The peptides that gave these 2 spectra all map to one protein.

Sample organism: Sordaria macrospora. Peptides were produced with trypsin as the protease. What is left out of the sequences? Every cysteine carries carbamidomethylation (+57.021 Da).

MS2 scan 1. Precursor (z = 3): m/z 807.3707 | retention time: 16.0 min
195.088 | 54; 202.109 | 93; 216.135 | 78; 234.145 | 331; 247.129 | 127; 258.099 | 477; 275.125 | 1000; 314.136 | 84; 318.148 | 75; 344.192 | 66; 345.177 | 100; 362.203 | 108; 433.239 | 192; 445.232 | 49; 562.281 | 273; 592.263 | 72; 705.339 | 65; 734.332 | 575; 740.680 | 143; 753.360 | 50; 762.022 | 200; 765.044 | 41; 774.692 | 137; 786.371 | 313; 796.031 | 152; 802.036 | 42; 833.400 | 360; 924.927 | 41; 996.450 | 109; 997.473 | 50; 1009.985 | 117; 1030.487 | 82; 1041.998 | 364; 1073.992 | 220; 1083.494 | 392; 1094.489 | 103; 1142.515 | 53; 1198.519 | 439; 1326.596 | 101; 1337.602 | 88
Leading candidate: HHGIM[+15.9949]IGM[+15.9949]GQKDSYVGDEAQSK [0.99]
Interpreted peaks:
195.088 | 54 int. HG; 202.109 | 93 none; 216.135 | 78 y2-H2O; 234.145 | 331 y2; 247.129 | 127 a2; 258.099 | 477 none; 275.125 | 1000 b2; 314.136 | 84 b3-H2O; 318.148 | 75 int. GIM[+15.9949]; 344.192 | 66 y3-H2O; 345.177 | 100 y3-NH3; 362.203 | 108 y3; 433.239 | 192 y4; 445.232 | 49 b4; 562.281 | 273 y5; 592.263 | 72 b5; 705.339 | 65 b6; 734.332 | 575 y7; 740.680 | 143 none; 753.360 | 50 none; 762.022 | 200 none; 765.044 | 41 none; 774.692 | 137 none; 786.371 | 313 none; 796.031 | 152 none; 802.036 | 42 none; 833.400 | 360 y8; 924.927 | 41 none; 996.450 | 109 y9; 997.473 | 50 none; 1009.985 | 117 none; 1030.487 | 82 b10-CH4SO; 1041.998 | 364 none; 1073.992 | 220 none; 1083.494 | 392 y10; 1094.489 | 103 b10; 1142.515 | 53 none; 1198.519 | 439 y11; 1326.596 | 101 y12; 1337.602 | 88 b12

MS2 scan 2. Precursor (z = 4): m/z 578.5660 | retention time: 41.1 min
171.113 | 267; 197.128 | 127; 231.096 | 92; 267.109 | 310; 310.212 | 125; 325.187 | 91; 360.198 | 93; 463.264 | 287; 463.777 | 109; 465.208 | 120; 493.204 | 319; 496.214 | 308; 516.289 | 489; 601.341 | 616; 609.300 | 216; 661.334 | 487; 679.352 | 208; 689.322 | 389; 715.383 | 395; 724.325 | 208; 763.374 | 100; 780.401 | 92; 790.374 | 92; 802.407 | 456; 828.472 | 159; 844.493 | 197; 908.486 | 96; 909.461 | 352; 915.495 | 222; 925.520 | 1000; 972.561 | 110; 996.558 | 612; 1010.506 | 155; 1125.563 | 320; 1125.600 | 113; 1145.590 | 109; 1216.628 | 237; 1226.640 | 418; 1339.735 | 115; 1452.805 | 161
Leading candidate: VAPEEHPVLLTEAPINPKSNR [0.99]
Interpreted peaks:
171.113 | 267 b2; 197.128 | 127 int. PV; 231.096 | 92 int. TE; 267.109 | 310 int. EH; 310.212 | 125 int. PVL; 325.187 | 91 int. PIN; 360.198 | 93 none; 463.264 | 287 y8 2+; 463.777 | 109 none; 465.208 | 120 none; 493.204 | 319 int. PEEH; 496.214 | 308 none; 516.289 | 489 none; 601.341 | 616 y5; 609.300 | 216 none; 661.334 | 487 none; 679.352 | 208 none; 689.322 | 389 int. PEEHPV; 715.383 | 395 y6; 724.325 | 208 none; 763.374 | 100 none; 780.401 | 92 none; 790.374 | 92 none; 802.407 | 456 none; 828.472 | 159 y7; 844.493 | 197 none; 908.486 | 96 y8-NH3; 909.461 | 352 none; 915.495 | 222 none; 925.520 | 1000 y8; 972.561 | 110 none; 996.558 | 612 y9; 1010.506 | 155 none; 1125.563 | 320 none; 1125.600 | 113 y10; 1145.590 | 109 none; 1216.628 | 237 none; 1226.640 | 418 y11; 1339.735 | 115 y12; 1452.805 | 161 y13

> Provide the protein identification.
Actin (SMACR_04416, A0A8S8ZT67).

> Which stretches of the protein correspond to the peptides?
HHGIMIGMGQKDSYVGDEAQSK (40-61), VAPEEHPVLLTEAPINPKSNR (96-116).

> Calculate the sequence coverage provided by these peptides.
covered=43; length=375 residues; coverage=11%